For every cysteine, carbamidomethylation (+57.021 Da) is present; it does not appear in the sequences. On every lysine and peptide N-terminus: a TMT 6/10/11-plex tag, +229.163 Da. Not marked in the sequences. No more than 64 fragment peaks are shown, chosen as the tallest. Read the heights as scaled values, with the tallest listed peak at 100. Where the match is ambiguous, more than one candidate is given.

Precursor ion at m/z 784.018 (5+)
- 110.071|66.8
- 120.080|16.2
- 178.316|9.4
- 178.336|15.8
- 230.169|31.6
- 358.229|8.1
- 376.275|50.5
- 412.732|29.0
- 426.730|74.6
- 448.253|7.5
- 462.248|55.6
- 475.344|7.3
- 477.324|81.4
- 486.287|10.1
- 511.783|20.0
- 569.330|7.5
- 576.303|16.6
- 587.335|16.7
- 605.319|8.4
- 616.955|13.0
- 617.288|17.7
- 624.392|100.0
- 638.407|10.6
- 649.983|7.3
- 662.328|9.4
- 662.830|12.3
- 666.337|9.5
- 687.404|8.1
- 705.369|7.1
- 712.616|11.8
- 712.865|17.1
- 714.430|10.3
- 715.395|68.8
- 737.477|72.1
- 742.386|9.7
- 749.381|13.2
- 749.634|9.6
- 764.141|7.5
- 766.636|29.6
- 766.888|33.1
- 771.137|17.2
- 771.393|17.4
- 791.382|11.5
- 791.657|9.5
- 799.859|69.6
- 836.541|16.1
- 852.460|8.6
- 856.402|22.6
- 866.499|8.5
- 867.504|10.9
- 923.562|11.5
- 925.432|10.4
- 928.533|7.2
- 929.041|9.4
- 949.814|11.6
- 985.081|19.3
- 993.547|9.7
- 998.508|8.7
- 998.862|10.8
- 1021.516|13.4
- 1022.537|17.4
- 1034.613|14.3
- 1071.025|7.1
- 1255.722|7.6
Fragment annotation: y1 376.275; y2 477.324; y3 624.392; y4 737.477; y5 836.541; y9 1255.722; y12^2 928.533; y13^2 985.081; y14^2 1034.613; b1 358.229; b2 486.287; b3 587.335; b4 715.395; b5 852.460; b5^2 426.730; b6^2 462.248; b7^2 511.783; b8^2 576.303; b10^2 662.328; b12^2 799.859; b13^2 856.402; b14^3 616.955; b15^3 649.983; b22^3 998.508; b3-H2O 569.330; Imm-H 110.071; Imm-F 120.080; intact tag 230.169; b14^3 13C 617.288; b10^2 13C 662.830; y12^2 13C 929.041
Hits:
1. QQTQHAVEGDCDIHVLKQDGQFSVLFTK: 99%
Formula: C164[13C]12H278N43[15N]3O52S | Calculated monoisotopic mass: 3915.0558 Da | Cleavages seen: 21 of 27 | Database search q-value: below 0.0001 | Source protein: Alpha-2-HS-glycoprotein (AHSG, P12763) | Position in protein: 104-131 | Protein's organism: Bos taurus | Observed mass: 3915.054 Da

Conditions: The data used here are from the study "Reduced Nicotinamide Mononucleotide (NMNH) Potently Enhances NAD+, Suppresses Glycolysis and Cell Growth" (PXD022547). Sample organism: Homo sapiens. Recorded for this sample: material: cultured cells. Enzyme used for proteolysis: trypsin. Instrument and fragmentation method: Orbitrap Fusion Lumos, HCD.